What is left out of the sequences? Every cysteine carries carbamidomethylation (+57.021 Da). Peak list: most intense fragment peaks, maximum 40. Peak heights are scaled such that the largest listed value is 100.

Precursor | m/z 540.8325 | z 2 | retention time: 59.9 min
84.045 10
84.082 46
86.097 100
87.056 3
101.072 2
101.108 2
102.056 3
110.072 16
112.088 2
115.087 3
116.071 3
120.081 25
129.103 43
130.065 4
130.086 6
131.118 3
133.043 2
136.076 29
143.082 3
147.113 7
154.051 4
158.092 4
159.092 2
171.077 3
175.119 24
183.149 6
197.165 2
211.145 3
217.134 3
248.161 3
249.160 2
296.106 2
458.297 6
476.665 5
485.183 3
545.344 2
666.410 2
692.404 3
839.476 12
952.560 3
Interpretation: KIFFASVLR - 99%
Modified residues: none; Precursor error: +1.2 ppm; Explained intensity: 55%; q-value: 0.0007; Precursor neutral mass: 1079.650 Da; Order not shown by the fragments: A5-L8
Fragment annotation: y1 = 175.119 | y5 = 545.344 | y6 = 692.404 | y7 = 839.476 | y8 = 952.560 | y1-NH3 = 158.092 | a1 = 101.108 | immonium K-NH3 = 84.082 | immonium L/I = 86.097 | immonium R-NH3 = 112.088 | immonium F = 120.081

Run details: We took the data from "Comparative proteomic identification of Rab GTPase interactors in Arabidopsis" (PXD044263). Sample organism: Arabidopsis thaliana. Sample conditions: strain: Col-0; material: roots; treatment: naphthyl acetic acid; dose: 5 µM; time: 3 days after treatment (17 days growth); medium: 0.3x Murashige and Skoog, 1% sucrose, liquid; extract: anti-GFP co-immunoprecipitation of crosslinked microsomes. Protein cleavage by trypsin. The data come from Q Exactive.